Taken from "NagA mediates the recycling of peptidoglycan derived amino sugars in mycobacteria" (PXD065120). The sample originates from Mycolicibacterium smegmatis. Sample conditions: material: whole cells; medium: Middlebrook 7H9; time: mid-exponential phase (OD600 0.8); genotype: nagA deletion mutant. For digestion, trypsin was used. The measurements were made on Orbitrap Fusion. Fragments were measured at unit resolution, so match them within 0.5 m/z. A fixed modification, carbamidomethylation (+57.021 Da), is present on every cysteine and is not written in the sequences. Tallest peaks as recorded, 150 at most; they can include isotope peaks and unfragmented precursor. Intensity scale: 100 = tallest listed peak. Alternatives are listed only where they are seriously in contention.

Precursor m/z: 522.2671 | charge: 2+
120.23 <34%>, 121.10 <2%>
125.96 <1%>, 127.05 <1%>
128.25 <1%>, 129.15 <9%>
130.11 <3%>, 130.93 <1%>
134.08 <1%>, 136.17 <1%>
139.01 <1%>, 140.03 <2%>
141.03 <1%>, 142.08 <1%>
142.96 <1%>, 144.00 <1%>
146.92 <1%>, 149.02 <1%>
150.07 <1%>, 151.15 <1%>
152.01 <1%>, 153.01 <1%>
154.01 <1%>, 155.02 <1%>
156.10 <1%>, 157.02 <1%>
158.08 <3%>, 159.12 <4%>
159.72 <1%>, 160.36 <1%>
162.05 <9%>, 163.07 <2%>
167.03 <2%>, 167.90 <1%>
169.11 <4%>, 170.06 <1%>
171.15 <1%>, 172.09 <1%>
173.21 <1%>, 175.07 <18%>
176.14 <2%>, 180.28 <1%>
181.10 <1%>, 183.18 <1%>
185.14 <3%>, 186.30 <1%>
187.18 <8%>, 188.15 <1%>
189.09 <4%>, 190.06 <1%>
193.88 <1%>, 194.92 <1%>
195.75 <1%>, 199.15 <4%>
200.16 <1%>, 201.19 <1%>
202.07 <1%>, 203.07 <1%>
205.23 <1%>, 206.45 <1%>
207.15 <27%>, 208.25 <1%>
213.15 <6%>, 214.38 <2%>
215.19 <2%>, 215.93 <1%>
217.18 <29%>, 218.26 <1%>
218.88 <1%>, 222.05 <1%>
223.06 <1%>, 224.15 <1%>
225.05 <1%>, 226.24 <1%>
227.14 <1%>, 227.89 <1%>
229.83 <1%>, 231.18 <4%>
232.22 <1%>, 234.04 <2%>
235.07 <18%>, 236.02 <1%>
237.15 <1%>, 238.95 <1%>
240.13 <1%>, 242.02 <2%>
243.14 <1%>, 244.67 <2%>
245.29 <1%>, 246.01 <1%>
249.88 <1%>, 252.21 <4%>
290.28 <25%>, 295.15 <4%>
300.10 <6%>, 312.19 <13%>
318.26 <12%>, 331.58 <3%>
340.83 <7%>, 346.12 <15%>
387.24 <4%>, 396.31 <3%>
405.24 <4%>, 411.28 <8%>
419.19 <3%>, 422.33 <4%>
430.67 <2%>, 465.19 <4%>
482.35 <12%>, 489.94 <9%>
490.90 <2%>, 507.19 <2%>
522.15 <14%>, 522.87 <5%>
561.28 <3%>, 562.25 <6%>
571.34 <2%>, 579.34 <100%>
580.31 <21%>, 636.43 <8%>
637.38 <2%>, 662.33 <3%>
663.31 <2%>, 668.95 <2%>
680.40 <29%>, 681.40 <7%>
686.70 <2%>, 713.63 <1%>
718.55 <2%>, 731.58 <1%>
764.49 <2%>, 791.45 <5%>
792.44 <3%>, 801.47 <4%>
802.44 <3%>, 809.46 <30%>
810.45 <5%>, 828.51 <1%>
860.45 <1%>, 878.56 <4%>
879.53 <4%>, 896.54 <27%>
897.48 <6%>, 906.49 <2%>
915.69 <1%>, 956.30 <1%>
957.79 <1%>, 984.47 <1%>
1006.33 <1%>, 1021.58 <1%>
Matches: {"FSETPAVHR": "99%"}
Mods: none; Theoretical neutral mass: 1042.5196 Da; Mass error: +0.1 ppm; Matched intensity: 60%; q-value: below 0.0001; Protein match: Base excision DNA repair protein, HhH-GPD family protein (MSMEG_5156, A0R2L4); Position in protein: 69-77; Residues the ladder does not order: none
Fragment ions: 579.34 y5, 809.46 y7, 217.18 b2-H2O, 680.40 y6, 207.15 a2, 896.54 y8, 290.28 y5²⁺, 580.31 y5+i, 235.07 b2, 175.07 y1, 346.12 b3-H2O, 312.19 y2, 482.35 y4, 411.28 y3, 340.83 y6²⁺, 681.40 y6+i, 562.25 b5, 897.48 y8+i, 810.45 y7+i, 791.45 y7-H2O, 465.19 b4, 295.15 y2-NH3, 405.24 y7²⁺, 662.33 y6-H2O, 158.08 y1-NH3